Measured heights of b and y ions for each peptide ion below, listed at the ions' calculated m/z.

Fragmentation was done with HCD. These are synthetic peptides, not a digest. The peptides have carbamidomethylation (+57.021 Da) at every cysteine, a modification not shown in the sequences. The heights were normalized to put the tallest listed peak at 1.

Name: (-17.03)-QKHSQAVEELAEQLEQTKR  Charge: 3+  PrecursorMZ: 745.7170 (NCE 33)
1. 175.119   0.60 y1
2. 240.134   0.14 b2
3. 303.214   0.15 y2
4. 404.262   0.25 y3
5. 446.220   0.14 b8 2+
6. 451.756   0.10 y7 2+
7. 464.225   0.14 b4
8. 510.741   0.38 b9 2+
9. 516.278   0.15 y8 2+
10. 532.320   0.35 y4
11. 551.796   0.22 y9 2+
12. 567.283   0.10 b10 2+
13. 592.284   0.19 b5
14. 602.801   0.09 b11 2+
15. 608.338   0.10 y10 2+
16. 661.363   1.00 y5
17. 663.321   0.31 b6
18. 667.323   0.17 b12 2+
19. 737.381   0.28 y12 2+
20. 762.389   0.34 b7
21. 774.447   0.75 y6
22. 891.432   0.24 b8
23. 902.505   0.93 y7
24. 998.508   0.15 y17 2+
25. 1020.474   0.55 b9
26. 1031.548   0.77 y8
27. 1102.585   0.75 y9
28. 1133.559   0.13 b10
29. 1204.596   0.12 b11
30. 1215.669   0.13 y10
31. 1333.638   0.13 b12

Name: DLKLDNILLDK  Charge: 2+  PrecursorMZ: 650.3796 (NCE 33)
1. 147.113   0.33 y1
2. 229.118   0.17 b2
3. 262.140   0.59 y2
4. 357.213   0.15 b3
5. 358.221   0.02 y6 2+
6. 375.224   0.36 y3
7. 470.297   0.28 b4
8. 488.308   0.24 y4
9. 536.324   0.88 y9 2+
10. 585.324   0.12 b5
11. 592.866   0.37 y10 2+
12. 601.392   0.05 y5
13. 699.367   0.09 b6
14. 715.435   0.18 y6
15. 812.451   0.19 b7
16. 830.462   0.57 y7
17. 925.535   0.18 b8
18. 943.546   1.00 y8
19. 1038.619   0.08 b9
20. 1071.641   0.21 y9
21. 1153.646   0.05 b10

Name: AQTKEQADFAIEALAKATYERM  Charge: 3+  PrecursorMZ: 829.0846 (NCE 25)
1. 150.058   0.15 y1
2. 200.103   0.35 b2
3. 301.151   0.35 b3
4. 306.159   0.12 y2
5. 449.726   0.15 y7 2+
6. 485.245   0.17 y8 2+
7. 510.243   0.12 b9 2+
8. 545.762   0.25 b10 2+
9. 558.288   0.17 b5
10. 577.305   0.33 y10 2+
11. 602.304   0.15 b11 2+
12. 641.827   0.15 y11 2+
13. 666.825   0.52 b12 2+
14. 686.347   0.15 b6
15. 702.344   0.44 b13 2+
16. 733.887   0.12 y13 2+
17. 757.384   0.19 b7
18. 758.886   0.13 b14 2+
19. 770.350   0.65 y6
20. 794.404   0.13 b15 2+
21. 807.421   0.33 y14 2+
22. 858.452   0.15 b16 2+
23. 864.935   0.21 y15 2+
24. 872.411   0.12 b8
25. 893.970   0.31 b17 2+
26. 898.445   0.54 y7
27. 900.453   0.50 y16 2+
28. 944.494   0.17 b18 2+
29. 964.483   0.50 y17 2+
30. 969.482   0.48 y8
31. 1029.004   1.00 y18 2+
32. 1082.566   0.15 y9
33. 1090.516   0.31 b10
34. 1093.052   0.33 y19 2+
35. 1143.575   0.71 y20 2+
36. 1153.603   0.15 y10
37. 1282.646   0.21 y11
38. 1395.730   0.12 y12

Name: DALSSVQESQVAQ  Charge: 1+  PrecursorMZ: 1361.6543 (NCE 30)
1. 147.076   0.16 y1
2. 187.071   0.14 b2
3. 218.114   0.22 y2
4. 300.155   0.88 b3
5. 317.182   0.16 y3
6. 387.187   0.60 b4
7. 445.241   0.19 y4
8. 474.219   0.26 b5
9. 573.288   0.74 b6
10. 701.346   0.69 b7
11. 789.374   0.19 y7
12. 830.389   1.00 b8
13. 917.421   0.34 b9
14. 1045.480   0.33 b10
15. 1144.548   0.45 b11